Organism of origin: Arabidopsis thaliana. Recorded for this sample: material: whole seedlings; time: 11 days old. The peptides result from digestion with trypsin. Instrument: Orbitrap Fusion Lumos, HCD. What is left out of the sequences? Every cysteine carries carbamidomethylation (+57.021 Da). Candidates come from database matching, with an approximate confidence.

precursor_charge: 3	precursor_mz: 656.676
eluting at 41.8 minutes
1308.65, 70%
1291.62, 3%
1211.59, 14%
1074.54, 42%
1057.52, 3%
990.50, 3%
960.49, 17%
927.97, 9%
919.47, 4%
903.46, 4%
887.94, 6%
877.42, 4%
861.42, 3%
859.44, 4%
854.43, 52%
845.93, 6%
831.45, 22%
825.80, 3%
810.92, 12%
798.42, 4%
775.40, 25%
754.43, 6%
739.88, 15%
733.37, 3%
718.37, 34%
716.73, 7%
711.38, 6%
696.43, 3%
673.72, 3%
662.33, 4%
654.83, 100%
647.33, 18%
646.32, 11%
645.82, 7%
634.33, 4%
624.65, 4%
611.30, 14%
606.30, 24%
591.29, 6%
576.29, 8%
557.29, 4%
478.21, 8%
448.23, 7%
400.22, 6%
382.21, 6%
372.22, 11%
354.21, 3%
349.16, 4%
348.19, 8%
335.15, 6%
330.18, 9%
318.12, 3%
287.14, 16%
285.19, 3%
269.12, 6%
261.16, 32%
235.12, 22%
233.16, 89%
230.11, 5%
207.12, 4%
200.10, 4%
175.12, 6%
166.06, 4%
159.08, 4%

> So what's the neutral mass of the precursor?
1967.006 Da, calculated as (m/z − 1.00728) × 3.

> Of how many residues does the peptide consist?
Its length is 18 residues.

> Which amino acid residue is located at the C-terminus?
Arginine [R].

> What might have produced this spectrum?
LFSAAGLPHNEIAAQICR, 99%

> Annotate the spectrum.
159.08: int. SA
175.12: y1
200.10: int. AQ
207.12: int. PH-CO
230.11: int. SAA
233.16: a2
235.12: int. PH
261.16: b2
287.14: int. SAAG
318.12: y2-NH3
330.18: b3-H2O
335.15: y2
348.19: b3
349.16: int. PHN
448.23: y3
478.21: int. PHNE
576.29: y4
591.29: int. PHNEI
606.30: y10(2+)
645.82: y11-H2O(2+)
646.32: y11-NH3(2+)
647.33: y5
654.83: y11(2+)
662.33: int. PHNEIA
718.37: y6
739.88: y13(2+)
775.40: y14(2+)
810.92: y15(2+)
831.45: y7
845.93: y16-NH3(2+)
854.43: y16(2+)
927.97: y17(2+)
960.49: y8
1057.52: y9-NH3
1074.54: y9
1211.59: y10
1291.62: y11-NH3
1308.65: y11